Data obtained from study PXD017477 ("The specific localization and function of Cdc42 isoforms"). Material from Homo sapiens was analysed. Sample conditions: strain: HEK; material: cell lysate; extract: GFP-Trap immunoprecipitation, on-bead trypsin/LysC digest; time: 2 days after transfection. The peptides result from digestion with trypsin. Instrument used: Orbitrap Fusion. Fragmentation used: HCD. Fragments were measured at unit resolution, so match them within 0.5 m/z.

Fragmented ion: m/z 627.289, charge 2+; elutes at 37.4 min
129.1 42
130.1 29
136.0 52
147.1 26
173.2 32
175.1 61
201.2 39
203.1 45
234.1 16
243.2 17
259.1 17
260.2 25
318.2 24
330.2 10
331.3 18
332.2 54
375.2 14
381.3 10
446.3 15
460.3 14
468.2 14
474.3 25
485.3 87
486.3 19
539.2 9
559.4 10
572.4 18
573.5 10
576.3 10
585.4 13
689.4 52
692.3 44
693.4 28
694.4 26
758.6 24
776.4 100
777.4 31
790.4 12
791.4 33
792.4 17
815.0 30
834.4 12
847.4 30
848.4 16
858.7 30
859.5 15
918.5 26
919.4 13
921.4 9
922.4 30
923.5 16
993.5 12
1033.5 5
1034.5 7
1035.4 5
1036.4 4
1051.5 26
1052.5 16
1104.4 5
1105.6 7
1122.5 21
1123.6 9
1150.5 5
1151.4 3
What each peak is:
129.1  y1-H2O
147.1  y1
175.1  a2
203.1  b2
243.2  y2-H2O
318.2  y3
332.2  b3
474.3  y5
692.3  y7
791.4  y8
792.4  y8 M+1
918.5  b9-H2O
919.4  b9-H2O M+1
922.4  y9
923.5  y9 M+1
993.5  b10
1033.5  y10-H2O
1034.5  y10-NH3
1035.4  y10-NH3 M+1
1051.5  y10
1052.5  y10 M+1
1104.4  y11-H2O
1105.6  y11-NH3
1122.5  y11
1123.6  y11 M+1
Matches:
#1 MAEMVSMGVGNK, 0.99
Elemental formula: C50H88N14O17S3; Matched intensity: 39%; Bonds covered: 9 of 11; Stretches of unproven order: S6-M7, G8-V9